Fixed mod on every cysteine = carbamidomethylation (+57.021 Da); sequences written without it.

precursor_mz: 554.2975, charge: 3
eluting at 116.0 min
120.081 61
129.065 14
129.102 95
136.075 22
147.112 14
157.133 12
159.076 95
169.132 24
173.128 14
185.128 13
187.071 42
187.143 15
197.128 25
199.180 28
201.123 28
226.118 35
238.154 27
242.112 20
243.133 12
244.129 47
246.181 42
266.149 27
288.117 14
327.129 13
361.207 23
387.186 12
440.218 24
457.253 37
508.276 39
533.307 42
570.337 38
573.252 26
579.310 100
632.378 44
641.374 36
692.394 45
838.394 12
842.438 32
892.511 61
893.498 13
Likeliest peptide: DATGIDPVSLIAFDKV
How sure: 0.99
PTMs: none
Formula: C75H121N17O25
Monoisotopic mass: 1659.8720 Da
Precursor mass error: -0.8 ppm
Intensity explained: 58%
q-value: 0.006
Taxon: Escherichia coli
Neutral mass: 1659.871 Da
Peptide ends: one end was not made by the enzyme
Order taken from the database: D1-A2, G4-D6, P7-V8, S9-L10, K15-V16
Peaks accounted for:
120.081 61 "imm F"
129.065 14 "none"
129.102 95 "none"
136.075 22 "none"
147.112 14 "none"
157.133 12 "internal-IA-CO"
159.076 95 "a2"
169.132 24 "internal-PV-CO"
173.128 14 "internal-SL-CO"
185.128 13 "internal-IA"
187.071 42 "b2"
187.143 15 "none"
197.128 25 "internal-PV"
199.180 28 "none"
201.123 28 "internal-SL"
226.118 35 "none"
238.154 27 "none"
242.112 20 "none"
243.133 12 "none"
244.129 47 "internal-DK"
246.181 42 "y2"
266.149 27 "none"
288.117 14 "b3"
327.129 13 "b4-H2O"
361.207 23 "y3"
387.186 12 "internal-TGID"
440.218 24 "b5-H2O"
457.253 37 "none"
508.276 39 "y4"
533.307 42 "none"
570.337 38 "none"
573.252 26 "b6"
579.310 100 "y5"
632.378 44 "none"
641.374 36 "none"
692.394 45 "y6"
838.394 12 "b9-H2O"
842.438 32 "none"
892.511 61 "y8"
893.498 13 "none"

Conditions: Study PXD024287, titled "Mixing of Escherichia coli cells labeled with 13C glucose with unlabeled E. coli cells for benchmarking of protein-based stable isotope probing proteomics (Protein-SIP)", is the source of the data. This one is from Escherichia coli. Sample details: strain: K-12; material: cell pellet; medium: M9 minimal medium with glucose. Protease for the digest: trypsin. Run on Q Exactive Plus, fragmented with HCD.